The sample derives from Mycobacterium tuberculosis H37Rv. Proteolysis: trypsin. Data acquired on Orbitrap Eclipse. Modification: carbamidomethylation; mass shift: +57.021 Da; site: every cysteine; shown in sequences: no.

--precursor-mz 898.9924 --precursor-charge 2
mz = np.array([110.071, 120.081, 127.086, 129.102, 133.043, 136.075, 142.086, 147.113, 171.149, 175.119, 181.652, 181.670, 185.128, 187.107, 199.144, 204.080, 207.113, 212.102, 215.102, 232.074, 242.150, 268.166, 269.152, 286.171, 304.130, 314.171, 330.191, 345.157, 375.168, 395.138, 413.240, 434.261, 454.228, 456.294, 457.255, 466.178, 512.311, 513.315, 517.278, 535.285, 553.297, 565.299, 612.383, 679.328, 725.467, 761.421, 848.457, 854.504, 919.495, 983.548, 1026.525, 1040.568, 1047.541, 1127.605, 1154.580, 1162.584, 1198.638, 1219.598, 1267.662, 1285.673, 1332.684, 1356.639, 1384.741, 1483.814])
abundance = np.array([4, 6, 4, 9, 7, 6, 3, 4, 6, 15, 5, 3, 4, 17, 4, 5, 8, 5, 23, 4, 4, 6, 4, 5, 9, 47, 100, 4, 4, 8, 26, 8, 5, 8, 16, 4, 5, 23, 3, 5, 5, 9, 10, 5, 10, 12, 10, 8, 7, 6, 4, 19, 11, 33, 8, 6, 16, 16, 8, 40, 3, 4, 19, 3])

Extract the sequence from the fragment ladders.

The neutral mass of the precursor (m/z 898.9924, 2+) is 1795.970 Da.

y ladder as read from the C-terminus, with water plus a proton (19.018) as the base:
y1 175.119: +156.101 = R
y ion 456.294: +281.175 = residues not identified by this step
y ion 513.315: +57.021 = G
y ion 612.383: +99.068 = V
y ion 725.467: +113.084 = L/I
y ion 854.504: +129.037 = E
y ion 983.548: +129.044 = E
y ion 1040.568: +57.020 = G
y ion 1127.605: +87.037 = S
y ion 1198.638: +71.033 = A
y ion 1285.673: +87.035 = S
y ion 1384.741: +99.068 = V
y ion 1483.814: +99.073 = V
The gap from the last y ion to the whole peptide (MH+) is 313.16, which corresponds to residues not identified by this step

b series from the N-terminal end, starting value H+ (1.007):
b2 215.102: +214.095 = a gap that may be D + V (this step gives no order)
b3 314.171: +99.069 = V
b4 413.240: +99.069 = V
b5 512.311: +99.071 = V

These steps get as far as [214.095 Da]VVVSASGEELVG[281.175 Da]R, leaving the gaps open. I and L are not distinguished.

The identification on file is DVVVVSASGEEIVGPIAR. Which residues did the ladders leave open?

DV accounts for the 214.095 gap (calc. 214.095).
PIA accounts for the 281.175 gap (calc. 281.174).
Total: 1795.968 Da calculated, 1795.970 Da from the precursor.

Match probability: 0.99
Marked peaks: y1+ 175.119 | y4+ 456.294 | y5+ 513.315 | y6+ 612.383 | y7+ 725.467 | y8+ 854.504 | y9+ 983.548 | y10+ 1040.568 | y11+ 1127.605 | y12+ 1198.638 | y13+ 1285.673 | y14+ 1384.741 | y15+ 1483.814 | b2+ 215.102 | b3+ 314.171 | b4+ 413.240 | b5+ 512.311 | y13-H2O+ 1267.662 | a2+ 187.107 | internal VV-CO 171.149 | internal IA 185.128 | internal VV 199.144 | internal GPI 268.166
Further peaks fit a co-eluting peptide: SFCALGDGAASPVMSSIK (2+, m/z 899.43): y1+ 147.113 | b3+ 395.138 | y4+ 434.261 | b4+ 466.178 | y5+ 565.299 | y7+ 761.421 | y8+ 848.457 | y9+ 919.495 | y12+ 1162.584 | y13+ 1219.598 | y14+ 1332.684